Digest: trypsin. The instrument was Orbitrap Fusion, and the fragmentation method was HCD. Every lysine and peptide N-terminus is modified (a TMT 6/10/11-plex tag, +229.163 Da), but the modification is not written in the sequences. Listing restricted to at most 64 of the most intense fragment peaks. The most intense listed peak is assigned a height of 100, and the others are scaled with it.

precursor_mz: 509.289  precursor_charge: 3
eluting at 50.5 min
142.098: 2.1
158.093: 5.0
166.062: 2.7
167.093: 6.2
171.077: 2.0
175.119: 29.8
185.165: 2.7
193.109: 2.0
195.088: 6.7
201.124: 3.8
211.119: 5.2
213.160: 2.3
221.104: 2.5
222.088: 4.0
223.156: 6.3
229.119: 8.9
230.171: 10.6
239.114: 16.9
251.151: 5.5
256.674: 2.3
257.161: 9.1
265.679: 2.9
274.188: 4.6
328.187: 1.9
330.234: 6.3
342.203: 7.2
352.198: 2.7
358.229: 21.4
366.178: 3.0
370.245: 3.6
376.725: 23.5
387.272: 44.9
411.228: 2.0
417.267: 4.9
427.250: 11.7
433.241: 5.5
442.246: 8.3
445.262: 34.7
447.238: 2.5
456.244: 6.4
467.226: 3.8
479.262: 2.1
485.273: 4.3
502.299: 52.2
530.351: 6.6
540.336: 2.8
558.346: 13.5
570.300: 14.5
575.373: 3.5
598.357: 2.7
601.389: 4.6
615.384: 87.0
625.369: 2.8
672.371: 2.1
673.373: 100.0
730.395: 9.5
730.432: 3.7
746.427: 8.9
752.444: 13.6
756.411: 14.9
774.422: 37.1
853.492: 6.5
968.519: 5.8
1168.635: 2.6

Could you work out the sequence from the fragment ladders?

The precursor at m/z 509.289 with charge 3+ has a neutral mass of 1524.845 Da.

From a start of water plus a proton (19.018), the y ions read from the C-terminal end:
y1 175.119: +156.101 = R
y2 274.188: +99.069 = V
y3 387.272: +113.084 = L/I
y4 502.299: +115.027 = D
y5 615.384: +113.085 = L/I
y6 752.444: +137.060 = H
y7 853.492: +101.048 = T
y8 968.519: +115.027 = D
y10 1168.635: +200.116 = a gap that may be L/I + S, or T + V (this step gives no order)
Step from the last y ion to MH+: 357.22 = Q with the terminal +229.16

b series | from N-terminus | start H+ (1.007):
b1 358.229: +357.222 = Q with the terminal +229.16
b2 445.262: +87.033 = S
b3 558.346: +113.084 = L/I
b4 673.373: +115.027 = D
b5 774.422: +101.049 = T

The matching peptide is QSIDTHLDLVR; 1524.846 Da is its calculated mass. Telling L from I takes more than these masses.

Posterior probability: 99%
Fragment matches: 673.373 b4, 615.384 y5, 502.299 y4, 387.272 y3, 774.422 b5, 445.262 b2, 175.119 y1, 376.725 y6^2, 358.229 b1, 239.114 internal-TH, 756.411 b5-18, 570.300 b8^2, 752.444 y6, 558.346 b3, 427.250 y7^2, 230.171 whole tag, 257.161 y2-17, 746.427 a5, 229.119 internal-ID, 342.203 internal-LDL, 530.351 a3, 853.492 y7, 456.244 b6^2, 223.156 internal-HL-28, 330.234 a1, 968.519 y8, 251.151 internal-HL, 211.119 internal-TH-28, 158.093 y1-17, 417.267 a2, 274.188 y2, 485.273 y4-17, 467.226 internal-IDTH, 201.124 internal-SI, 370.245 y3-17, 366.178 internal-HLD, 540.336 b3-18, 598.357 y5-17, 185.165 internal-LV-28, 352.198 internal-THL, 1168.635 y10, 447.238 b6-18^2, 221.104 internal-TH-18, 213.160 internal-LV, 479.262 internal-HLDL, 328.187 internal-DLV